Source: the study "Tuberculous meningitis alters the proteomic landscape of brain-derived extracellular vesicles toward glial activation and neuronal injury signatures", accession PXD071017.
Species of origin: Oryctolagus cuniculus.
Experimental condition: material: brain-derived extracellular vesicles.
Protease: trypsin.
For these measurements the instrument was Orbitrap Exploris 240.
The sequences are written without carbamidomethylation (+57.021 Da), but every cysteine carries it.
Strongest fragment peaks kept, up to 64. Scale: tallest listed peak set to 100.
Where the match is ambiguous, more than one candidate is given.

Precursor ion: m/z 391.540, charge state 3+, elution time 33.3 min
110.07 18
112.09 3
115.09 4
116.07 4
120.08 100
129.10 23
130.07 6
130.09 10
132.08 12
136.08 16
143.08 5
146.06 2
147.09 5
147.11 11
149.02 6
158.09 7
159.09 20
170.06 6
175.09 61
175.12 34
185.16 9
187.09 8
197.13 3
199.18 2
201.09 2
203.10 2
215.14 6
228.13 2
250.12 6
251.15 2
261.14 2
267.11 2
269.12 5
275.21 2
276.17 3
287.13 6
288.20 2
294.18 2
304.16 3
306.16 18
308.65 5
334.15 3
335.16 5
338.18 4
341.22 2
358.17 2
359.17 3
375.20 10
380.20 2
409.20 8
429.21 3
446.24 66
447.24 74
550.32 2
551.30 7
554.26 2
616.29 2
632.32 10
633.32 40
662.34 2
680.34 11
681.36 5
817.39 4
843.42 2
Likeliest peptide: IELHETQFR (prob. 0.65) / LAEARWAAER (prob. 0.15)
The fragments do not clearly separate these candidates.
Observed mass: 1171.598 Da
Identified fragments for the leading candidate:
175.12: y1
551.30: y4
680.34: y5
817.39: y6
409.20: y6 2+
158.09: y1-NH3
215.14: a2
110.07: Imm-H
112.09: Imm-R-NH3
120.08: Imm-F